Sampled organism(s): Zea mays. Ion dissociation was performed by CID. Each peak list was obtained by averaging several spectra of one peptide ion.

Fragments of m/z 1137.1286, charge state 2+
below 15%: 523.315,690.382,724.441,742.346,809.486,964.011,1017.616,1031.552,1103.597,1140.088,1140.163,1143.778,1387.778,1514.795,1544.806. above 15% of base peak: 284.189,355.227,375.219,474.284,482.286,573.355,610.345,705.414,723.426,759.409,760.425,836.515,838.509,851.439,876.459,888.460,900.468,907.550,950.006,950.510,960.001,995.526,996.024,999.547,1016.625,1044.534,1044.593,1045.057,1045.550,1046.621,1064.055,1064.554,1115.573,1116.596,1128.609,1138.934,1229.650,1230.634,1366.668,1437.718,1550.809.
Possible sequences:
1) ALVAPASLIAHNAGVEGEVVVEK [99%]
PTMs: none
Calculated monoisotopic mass: 2272.2427 Da
Explained intensity: 83%
Bond coverage: 18 of 22
Stretches of unproven order: A1-L2, P5-A6, G14-V15, G17-E18
Peak labels: 960.001 = y19++; 996.024 = y20++ M+1; 836.515 = b9; 950.510 = b20++ M+1; 1045.550 = y21++ M+1; 723.426 = b8; 1128.609 = prec-NH3++; 474.284 = y4; 950.006 = b20++; 907.550 = b10; 355.227 = b4; 1115.573 = y11; 375.219 = y3; 1064.554 = b22++ M+1; 995.526 = y20++; 1229.650 = y12; 610.345 = b7; 888.460 = y8; 1045.057 = y21++; 900.468 = b19++; 999.547 = b21++; 705.414 = b8-H2O; 1366.668 = y13; 759.409 = y7; 573.355 = y5; 482.286 = int(PASLI); 1437.718 = y14; 1550.809 = y15; 760.425 = y7 M+1; 1064.055 = b22++; 1044.593 = b11; 1230.634 = y12 M+1; 284.189 = b3; 1044.534 = y10; 523.315 = b6; 724.441 = b8 M+1; 1514.795 = b16